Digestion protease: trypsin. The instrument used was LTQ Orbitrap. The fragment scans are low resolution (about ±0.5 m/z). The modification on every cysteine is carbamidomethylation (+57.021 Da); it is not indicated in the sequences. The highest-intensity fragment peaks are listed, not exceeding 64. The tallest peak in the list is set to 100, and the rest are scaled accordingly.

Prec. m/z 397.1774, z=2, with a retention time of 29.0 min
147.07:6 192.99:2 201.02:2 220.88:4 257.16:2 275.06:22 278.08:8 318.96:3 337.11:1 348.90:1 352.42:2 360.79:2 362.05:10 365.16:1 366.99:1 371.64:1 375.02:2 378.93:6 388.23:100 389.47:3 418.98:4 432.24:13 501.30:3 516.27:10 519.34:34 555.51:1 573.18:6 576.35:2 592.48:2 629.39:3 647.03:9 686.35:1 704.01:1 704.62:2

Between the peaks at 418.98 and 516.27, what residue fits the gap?
For a gap of 97.29, the match is proline (P), with residue mass 97.05.

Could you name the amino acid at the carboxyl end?
A, alanine.

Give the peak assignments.
147.07 y2; 275.06 y4; 362.05 y5; 418.98 y6; 516.27 y7; 573.18 y8; 220.88 b2; 278.08 b3; 375.02 b4; 432.24 b5; 519.34 b6; 576.35 b7; 647.03 b8; 501.30 b6-H2O; 629.39 b8-H2O; 192.99 a2; 388.23 p-H2O(2+)

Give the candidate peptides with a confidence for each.
#1 GYGPGSGAGA [99%]

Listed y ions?
y2, y4, y5, y6, y7 and y8.

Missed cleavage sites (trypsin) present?
It has none.